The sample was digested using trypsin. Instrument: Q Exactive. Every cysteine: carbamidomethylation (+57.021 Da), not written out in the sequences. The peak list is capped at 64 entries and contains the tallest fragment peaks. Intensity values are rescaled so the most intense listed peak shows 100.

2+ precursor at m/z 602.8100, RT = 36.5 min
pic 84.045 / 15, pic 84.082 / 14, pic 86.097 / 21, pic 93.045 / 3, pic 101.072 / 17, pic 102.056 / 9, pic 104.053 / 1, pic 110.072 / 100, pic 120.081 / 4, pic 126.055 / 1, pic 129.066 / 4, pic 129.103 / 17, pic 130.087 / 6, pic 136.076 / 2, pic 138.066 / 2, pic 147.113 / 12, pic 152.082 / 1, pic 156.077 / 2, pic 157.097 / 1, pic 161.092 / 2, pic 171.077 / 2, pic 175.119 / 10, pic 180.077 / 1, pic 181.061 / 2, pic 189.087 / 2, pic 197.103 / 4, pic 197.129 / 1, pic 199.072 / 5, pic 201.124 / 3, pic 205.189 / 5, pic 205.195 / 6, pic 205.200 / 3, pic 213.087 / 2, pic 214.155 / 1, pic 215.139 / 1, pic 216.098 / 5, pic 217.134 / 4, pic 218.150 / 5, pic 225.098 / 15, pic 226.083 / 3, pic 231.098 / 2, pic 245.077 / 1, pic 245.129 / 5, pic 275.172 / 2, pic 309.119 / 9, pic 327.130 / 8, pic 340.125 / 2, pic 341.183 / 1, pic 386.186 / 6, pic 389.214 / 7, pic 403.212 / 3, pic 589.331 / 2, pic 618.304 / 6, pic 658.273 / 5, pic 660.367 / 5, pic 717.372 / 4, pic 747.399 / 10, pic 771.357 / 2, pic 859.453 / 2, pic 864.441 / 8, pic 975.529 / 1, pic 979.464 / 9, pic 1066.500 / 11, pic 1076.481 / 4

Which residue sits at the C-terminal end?
K (lysine).

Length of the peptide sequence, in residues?
11 amino acid residues.

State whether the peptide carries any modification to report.
The answer is no.

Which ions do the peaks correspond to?
147.113 [y1]; 275.172 [y2]; 389.214 [y3]; 589.331 [y5]; 660.367 [y6]; 747.399 [y7]; 129.103 [y1-H2O]; 130.087 [y1-NH3]; 199.072 [b2-H2O]; 327.130 [b3-H2O]; 102.056 [a1]; 189.087 [a2]; 84.045 [immonium E-H2O]; 84.082 [immonium K-NH3]; 86.097 [immonium L/I]; 101.072 [immonium Q]

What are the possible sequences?
ESQLSASINQK [99%]

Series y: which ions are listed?
y1, y2, y3, y5, y6 and y7.